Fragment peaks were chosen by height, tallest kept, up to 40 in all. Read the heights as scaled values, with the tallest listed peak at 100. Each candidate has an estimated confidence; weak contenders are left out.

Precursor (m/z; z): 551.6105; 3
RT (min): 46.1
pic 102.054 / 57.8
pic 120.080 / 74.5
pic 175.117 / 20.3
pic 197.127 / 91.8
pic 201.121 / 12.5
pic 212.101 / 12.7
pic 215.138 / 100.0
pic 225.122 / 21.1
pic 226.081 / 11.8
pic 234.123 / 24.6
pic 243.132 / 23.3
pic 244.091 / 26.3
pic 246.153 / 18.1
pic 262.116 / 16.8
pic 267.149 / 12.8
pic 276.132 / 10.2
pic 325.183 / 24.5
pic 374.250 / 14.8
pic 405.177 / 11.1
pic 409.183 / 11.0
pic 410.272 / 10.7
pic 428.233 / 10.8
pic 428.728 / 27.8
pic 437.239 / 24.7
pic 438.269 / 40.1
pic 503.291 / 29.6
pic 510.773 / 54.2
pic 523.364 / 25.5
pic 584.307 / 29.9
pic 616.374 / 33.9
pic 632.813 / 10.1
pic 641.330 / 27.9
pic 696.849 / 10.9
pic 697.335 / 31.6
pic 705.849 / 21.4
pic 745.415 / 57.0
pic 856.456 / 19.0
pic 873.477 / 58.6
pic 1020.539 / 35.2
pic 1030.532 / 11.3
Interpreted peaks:
102.054: a1
120.080: immonium F
175.117: y1
215.138: a2
225.122: b2-H2O
226.081: EN-H2O internal
234.123: NF-CO internal
243.132: b2
244.091: EN internal
246.153: y2
262.116: NF internal
276.132: FQ internal
374.250: y3
405.177: FQE internal
409.183: NFF internal
428.233: y7-H2O 2+
428.728: y7-NH3 2+
437.239: y7 2+
503.291: y4
510.773: y8 2+
584.307: y9 2+
616.374: y5
632.813: y10-NH3 2+
641.330: y10 2+
696.849: y11-H2O 2+
697.335: y11-NH3 2+
705.849: y11 2+
745.415: y6
873.477: y7
1020.539: y8
Top hit: ELENFFQELEKAR
Probability correct: 99%
PTMs: none; Chemical formula: C74H113N19O24; Calculated monoisotopic mass: 1651.8206 Da; Mass error: -6.6 ppm; Matched intensity: 78%; Bonds covered: 11 of 12; From protein: Calretinin (CALB2, P22676); Taxon: Homo sapiens

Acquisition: The sample derives from Homo sapiens. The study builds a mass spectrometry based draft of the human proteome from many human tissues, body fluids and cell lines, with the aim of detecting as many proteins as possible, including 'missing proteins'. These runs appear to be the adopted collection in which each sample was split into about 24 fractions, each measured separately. The digestion used trypsin. The method of fragmentation was HCD.